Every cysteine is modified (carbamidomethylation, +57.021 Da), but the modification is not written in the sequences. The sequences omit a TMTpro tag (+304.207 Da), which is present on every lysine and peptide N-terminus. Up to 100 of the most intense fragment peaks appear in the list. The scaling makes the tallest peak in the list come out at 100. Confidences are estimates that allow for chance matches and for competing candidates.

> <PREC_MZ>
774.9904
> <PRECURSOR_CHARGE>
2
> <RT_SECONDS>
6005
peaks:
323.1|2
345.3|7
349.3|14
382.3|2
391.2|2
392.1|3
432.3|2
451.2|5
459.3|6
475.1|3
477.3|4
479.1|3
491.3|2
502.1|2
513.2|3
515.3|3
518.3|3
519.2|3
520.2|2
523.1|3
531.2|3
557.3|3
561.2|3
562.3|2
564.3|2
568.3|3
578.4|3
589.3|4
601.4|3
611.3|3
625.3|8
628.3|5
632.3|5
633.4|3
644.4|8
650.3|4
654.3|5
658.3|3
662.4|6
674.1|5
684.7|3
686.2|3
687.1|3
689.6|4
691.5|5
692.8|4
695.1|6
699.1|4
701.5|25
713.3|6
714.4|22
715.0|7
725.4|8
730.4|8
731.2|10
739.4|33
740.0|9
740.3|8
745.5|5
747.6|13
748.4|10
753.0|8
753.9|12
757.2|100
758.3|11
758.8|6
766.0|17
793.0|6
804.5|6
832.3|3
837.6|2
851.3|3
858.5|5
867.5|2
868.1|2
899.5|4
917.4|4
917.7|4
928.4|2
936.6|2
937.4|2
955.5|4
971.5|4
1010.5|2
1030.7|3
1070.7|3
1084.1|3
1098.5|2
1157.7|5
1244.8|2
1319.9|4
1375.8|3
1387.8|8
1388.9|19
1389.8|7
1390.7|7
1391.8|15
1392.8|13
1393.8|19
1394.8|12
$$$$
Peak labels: 432.3: y4 | 519.2: y5 +S | 632.3: y6 +L | 745.5: y7 +L | 858.5: y8 +L | 1070.7: y10 +VI | 392.1: b1 +S | 578.4: b3 +SV | 691.5: b4 +I | 804.5: b5 +L | 917.7: b6 +L | 1030.7: b7 +L | 899.5: b6-H2O | 451.2: a2 | 766.0: p-H2O++
Possible identities:
* SSVILLLSGSLR (0.90)
Modifications: only the fixed ones
Elemental formula: C63[13C]7H126N16[15N]2O20
Calculated mass: 1547.9571 Da
Intensity explained: 10%
Bonds covered: 8 of 11
Neutral mass: 1547.966 Da

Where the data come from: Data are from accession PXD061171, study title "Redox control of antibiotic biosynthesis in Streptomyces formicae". The sample was obtained from Streptomyces formicae. Recorded for this sample: material: whole-cell biomass; medium: SFM agar; time: 5 days growth. Digestion enzyme: trypsin. Acquisition details: instrument Orbitrap Eclipse, fragmentation CID. Fragment tolerance: 0.5 m/z.